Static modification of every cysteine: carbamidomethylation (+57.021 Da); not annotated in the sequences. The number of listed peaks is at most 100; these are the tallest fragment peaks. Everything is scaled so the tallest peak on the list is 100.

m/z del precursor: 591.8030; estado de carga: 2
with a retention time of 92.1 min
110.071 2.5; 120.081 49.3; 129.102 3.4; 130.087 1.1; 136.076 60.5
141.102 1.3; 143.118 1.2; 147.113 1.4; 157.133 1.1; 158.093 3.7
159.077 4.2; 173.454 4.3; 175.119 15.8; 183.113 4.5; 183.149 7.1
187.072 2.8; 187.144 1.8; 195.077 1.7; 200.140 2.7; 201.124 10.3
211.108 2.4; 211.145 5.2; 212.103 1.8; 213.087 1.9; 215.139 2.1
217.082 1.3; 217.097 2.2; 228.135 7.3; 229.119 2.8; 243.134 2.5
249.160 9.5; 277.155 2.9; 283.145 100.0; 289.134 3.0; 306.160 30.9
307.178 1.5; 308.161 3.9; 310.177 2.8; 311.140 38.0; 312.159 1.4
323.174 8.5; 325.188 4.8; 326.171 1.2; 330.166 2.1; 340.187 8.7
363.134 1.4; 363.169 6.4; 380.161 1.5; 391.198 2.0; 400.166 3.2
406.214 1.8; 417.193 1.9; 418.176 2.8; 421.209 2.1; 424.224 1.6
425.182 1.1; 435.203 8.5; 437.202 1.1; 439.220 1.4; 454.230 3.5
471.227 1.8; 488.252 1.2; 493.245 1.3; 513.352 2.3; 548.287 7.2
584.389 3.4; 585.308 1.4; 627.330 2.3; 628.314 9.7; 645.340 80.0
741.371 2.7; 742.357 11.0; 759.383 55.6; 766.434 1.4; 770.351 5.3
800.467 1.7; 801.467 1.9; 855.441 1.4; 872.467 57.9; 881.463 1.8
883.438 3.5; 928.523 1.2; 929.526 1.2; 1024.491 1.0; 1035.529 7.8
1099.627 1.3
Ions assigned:
ion	m/z
y1 +R	175.119
y2 +M	306.160
y3 +E	435.203
y4 +I	548.287
y5 +P	645.340
y5++	323.174
y6 +N	759.383
y7 +I	872.467
y8 +Y	1035.529
b2 +FY	311.140
b3 +I	424.224
y1-NH3	158.093
y2-NH3	289.134
y3-H2O	417.193
y3-NH3	418.176
y5-H2O	627.330
y5-NH3	628.314
y6-H2O	741.371
y6-NH3	742.357
y7-NH3	855.441
b3-H2O	406.214
a2	283.145
int PI-CO	183.149
int IN-CO	200.140
int PI	211.145
int NP	212.103
int IE-CO	215.139
int IN	228.135
int IE	243.134
int YI-CO	249.160
int YI	277.155
int INP	325.188
int PIE	340.187
int YIN	391.198
int NPIE	454.230
int PIEM	471.227
int YINP	488.252
immonium F	120.081
immonium Y	136.076
Suggested sequence: FYINPIEMR (secure, 99%)
Mods: none; Chemical formula: C55H83N13O14S; Precursor error: +1.0 ppm; Bond coverage: 8 of 8; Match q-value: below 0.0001; Protein match: Phosphoribosylformylglycinamidine synthase (purL, D5RA32); Protein's organism: Fusobacterium nucleatum; Measured neutral mass: 1181.591 Da; Stretches of unproven order: none

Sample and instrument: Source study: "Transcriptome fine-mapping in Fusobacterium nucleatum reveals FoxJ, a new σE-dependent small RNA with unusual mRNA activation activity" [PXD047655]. Organism of origin: Fusobacterium nucleatum subsp. nucleatum ATCC 23726. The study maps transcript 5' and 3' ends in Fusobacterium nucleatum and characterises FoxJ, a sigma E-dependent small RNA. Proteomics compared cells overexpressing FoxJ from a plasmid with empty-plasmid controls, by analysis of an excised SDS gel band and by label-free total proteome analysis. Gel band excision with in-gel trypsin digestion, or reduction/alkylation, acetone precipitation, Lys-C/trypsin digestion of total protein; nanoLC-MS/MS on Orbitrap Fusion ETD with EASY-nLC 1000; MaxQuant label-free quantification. Sample conditions: strain: ATCC 23726; material: cells; genome: NZ_CP028109.1. The peptides result from digestion with trypsin. Fragment spectra were generated by HCD and measured on Orbitrap Fusion.